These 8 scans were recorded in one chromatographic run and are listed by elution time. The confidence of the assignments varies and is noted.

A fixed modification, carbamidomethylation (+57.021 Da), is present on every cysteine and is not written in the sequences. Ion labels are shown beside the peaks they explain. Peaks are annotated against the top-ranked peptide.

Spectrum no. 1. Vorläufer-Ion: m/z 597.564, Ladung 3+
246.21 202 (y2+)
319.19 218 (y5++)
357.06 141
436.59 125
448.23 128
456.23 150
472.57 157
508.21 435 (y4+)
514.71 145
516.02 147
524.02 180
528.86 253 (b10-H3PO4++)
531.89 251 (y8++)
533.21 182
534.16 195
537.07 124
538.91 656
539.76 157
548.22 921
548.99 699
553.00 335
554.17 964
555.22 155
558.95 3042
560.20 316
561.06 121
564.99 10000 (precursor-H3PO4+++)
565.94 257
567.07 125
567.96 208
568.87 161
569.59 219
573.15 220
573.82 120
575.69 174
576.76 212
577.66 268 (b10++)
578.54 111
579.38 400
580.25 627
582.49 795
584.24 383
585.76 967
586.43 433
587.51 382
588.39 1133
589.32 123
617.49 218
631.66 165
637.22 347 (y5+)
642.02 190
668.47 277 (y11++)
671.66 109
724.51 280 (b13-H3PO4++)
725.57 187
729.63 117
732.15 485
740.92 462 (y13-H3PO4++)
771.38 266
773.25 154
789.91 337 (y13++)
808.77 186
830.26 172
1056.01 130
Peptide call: VIENTDGS[Phospho]EEEM[Oxidation]DAR
Estimated probability: 98%
Other contenders: none
Bonds covered: 6 of 14

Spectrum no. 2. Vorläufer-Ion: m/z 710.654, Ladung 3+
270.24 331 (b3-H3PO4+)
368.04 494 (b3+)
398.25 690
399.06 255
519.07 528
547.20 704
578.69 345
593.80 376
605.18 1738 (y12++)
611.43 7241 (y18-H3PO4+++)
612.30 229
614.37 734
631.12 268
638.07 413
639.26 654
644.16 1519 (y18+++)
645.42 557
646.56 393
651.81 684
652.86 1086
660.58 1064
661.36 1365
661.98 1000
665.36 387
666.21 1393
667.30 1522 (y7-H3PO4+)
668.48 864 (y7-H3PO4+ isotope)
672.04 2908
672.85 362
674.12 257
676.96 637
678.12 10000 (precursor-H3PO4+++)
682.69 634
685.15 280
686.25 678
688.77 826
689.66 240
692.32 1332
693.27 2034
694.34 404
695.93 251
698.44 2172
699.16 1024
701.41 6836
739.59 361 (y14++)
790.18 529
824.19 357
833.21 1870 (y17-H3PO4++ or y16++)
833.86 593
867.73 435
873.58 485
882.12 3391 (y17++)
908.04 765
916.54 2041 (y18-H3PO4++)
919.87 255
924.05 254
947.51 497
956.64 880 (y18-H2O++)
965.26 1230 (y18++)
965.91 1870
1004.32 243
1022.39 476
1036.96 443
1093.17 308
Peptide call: TVS[Phospho]PSTIRDGPSSAPAT[Phospho]PTK
Estimated probability: 45%
Other contenders: TVS[Phospho]PSTIRDGPSS[Phospho]APATPTK (confidence 25%); TVS[Phospho]PSTIRDGPS[Phospho]SAPATPTK (confidence 15%); TVS[Phospho]PSTIRDGPSSAPATPT[Phospho]K (confidence 10%)
The doubt is over which residue is modified.

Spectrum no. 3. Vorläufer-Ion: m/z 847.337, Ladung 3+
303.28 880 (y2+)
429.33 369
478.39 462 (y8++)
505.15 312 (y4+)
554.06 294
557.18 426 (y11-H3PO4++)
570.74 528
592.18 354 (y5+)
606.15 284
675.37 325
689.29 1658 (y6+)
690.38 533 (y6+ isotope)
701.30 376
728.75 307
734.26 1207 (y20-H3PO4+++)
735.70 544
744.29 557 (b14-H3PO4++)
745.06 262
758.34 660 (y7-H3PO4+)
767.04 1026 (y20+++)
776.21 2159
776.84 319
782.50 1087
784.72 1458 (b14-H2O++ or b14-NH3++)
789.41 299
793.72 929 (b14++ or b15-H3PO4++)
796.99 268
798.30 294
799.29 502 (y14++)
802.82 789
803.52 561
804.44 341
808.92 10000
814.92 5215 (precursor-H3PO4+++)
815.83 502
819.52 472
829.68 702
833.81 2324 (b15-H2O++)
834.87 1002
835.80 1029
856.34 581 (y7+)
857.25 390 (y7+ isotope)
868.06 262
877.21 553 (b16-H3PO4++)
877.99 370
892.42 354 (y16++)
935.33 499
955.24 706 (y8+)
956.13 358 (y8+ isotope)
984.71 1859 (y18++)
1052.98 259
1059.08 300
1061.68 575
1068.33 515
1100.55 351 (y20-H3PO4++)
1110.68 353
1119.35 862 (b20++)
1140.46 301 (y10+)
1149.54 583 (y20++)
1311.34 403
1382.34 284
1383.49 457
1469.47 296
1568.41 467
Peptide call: ELYS[Phospho]PSGERDDAGQVS[Phospho]PSSDQR
Estimated probability: 98%
Other contenders: none
Bonds covered: 11 of 21
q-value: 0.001

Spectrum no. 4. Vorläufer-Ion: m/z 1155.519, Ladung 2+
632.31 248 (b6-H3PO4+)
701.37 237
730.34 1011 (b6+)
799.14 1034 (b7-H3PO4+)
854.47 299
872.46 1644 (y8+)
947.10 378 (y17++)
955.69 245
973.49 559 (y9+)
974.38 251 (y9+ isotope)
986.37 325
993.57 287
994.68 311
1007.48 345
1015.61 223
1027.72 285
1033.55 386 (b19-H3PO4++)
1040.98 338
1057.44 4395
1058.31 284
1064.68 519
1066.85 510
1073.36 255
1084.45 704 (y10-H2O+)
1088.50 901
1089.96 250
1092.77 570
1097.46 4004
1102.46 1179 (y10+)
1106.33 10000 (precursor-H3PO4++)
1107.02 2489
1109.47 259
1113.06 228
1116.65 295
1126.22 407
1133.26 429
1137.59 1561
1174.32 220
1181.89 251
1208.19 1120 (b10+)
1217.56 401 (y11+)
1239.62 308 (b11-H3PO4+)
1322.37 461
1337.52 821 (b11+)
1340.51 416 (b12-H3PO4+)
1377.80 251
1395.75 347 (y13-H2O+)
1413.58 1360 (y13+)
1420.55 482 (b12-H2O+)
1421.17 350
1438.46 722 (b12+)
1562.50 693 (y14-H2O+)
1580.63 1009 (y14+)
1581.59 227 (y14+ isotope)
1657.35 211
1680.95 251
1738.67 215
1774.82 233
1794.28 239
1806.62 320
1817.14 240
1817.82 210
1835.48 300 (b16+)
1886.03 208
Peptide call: LHS[Phospho]AQLS[Phospho]PVDETPATQSQLK
Estimated probability: 99%
Other contenders: none
Bonds covered: 8 of 19
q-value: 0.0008

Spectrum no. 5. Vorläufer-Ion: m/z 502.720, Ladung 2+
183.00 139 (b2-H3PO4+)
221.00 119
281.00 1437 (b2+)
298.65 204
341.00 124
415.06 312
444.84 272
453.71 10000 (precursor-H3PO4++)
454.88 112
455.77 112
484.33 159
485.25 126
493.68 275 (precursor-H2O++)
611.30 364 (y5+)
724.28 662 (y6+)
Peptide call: S[Phospho]ILDDSFK
Estimated probability: 90%
Other contenders: none
Bonds covered: 2 of 7
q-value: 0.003

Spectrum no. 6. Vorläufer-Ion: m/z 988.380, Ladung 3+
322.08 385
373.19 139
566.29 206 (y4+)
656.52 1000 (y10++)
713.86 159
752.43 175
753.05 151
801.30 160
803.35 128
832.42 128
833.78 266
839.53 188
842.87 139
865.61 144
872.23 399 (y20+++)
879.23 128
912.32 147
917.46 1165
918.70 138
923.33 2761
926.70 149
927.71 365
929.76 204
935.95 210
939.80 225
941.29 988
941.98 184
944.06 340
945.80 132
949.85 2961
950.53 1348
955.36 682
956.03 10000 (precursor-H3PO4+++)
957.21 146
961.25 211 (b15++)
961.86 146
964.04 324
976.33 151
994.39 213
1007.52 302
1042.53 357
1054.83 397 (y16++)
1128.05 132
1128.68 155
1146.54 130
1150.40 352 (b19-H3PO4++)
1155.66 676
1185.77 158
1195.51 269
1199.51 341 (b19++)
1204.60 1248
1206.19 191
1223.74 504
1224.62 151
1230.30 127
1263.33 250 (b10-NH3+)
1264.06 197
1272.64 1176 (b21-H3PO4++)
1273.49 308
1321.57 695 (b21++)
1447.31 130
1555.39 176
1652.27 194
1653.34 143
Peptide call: [Gln->pyro-Glu]-QAS[Phospho]DEDFRTS[Phospho]QEDLRYPTDEDFR
Estimated probability: 70%
Other contenders: [Gln->pyro-Glu]-QAS[Phospho]DEDFRT[Phospho]SQEDLRYPTDEDFR (confidence 25%)
The doubt is over which residue is modified.

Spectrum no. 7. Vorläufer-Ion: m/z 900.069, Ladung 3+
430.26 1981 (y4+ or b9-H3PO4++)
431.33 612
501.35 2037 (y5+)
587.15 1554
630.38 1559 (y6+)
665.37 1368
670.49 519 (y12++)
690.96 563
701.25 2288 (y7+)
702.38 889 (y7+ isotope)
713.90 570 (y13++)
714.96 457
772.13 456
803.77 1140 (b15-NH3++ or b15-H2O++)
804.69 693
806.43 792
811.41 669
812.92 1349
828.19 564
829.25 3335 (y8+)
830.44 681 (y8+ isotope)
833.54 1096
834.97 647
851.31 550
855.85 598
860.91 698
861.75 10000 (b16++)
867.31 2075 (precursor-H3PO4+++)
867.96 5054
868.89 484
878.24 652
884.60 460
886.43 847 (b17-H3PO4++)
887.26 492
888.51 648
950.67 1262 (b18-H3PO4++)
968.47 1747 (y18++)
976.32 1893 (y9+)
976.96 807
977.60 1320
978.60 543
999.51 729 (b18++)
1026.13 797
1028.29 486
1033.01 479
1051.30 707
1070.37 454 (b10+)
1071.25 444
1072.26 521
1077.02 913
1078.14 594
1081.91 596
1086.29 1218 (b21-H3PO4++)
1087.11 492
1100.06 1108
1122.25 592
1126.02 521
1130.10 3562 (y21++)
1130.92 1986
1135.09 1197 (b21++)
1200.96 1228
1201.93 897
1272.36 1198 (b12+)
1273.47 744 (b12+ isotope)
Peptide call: S[Phospho]NSAPLIHGLSDSS[Phospho]PVFQAEAPSAR
Estimated probability: 55%
Other contenders: SNS[Phospho]APLIHGLSDSS[Phospho]PVFQAEAPSAR (confidence 25%); S[Phospho]NSAPLIHGLSDS[Phospho]SPVFQAEAPSAR (confidence 10%)
The doubt is over which residue is modified.

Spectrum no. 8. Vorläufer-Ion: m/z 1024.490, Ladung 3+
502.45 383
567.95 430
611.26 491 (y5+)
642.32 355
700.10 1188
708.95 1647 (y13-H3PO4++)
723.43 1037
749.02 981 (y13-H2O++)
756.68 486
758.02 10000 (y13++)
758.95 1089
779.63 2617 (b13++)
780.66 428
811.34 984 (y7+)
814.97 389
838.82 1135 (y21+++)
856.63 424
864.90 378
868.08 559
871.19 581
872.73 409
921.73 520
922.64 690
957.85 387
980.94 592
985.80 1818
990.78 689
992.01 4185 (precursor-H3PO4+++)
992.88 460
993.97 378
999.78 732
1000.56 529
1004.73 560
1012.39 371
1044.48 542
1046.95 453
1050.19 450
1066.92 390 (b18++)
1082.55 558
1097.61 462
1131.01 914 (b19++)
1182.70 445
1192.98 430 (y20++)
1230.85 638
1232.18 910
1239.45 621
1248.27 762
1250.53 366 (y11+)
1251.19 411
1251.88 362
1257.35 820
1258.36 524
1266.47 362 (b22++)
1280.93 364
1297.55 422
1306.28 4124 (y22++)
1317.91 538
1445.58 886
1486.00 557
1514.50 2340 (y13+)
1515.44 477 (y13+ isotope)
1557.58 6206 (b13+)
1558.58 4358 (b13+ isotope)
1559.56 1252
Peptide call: FAELPEFRPEEVLPS[Phospho]PTLQSLATS[Phospho]PR
Estimated probability: 80%
Other contenders: FAELPEFRPEEVLPS[Phospho]PTLQSLAT[Phospho]SPR (confidence 10%); FAELPEFRPEEVLPSPT[Phospho]LQSLATS[Phospho]PR (confidence 5%)
The doubt is over which residue is modified.

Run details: The biological source of the sample is Mus musculus. Conditions of this sample: run type: fraction series; material: testis; extract: phosphopeptides, SCX-IMAC enrichment; fraction: 4. The digesting enzyme was trypsin. Note that the data were acquired on LTQ Orbitrap with CID fragmentation. Fragments were measured at unit resolution, so match them within 0.5 m/z.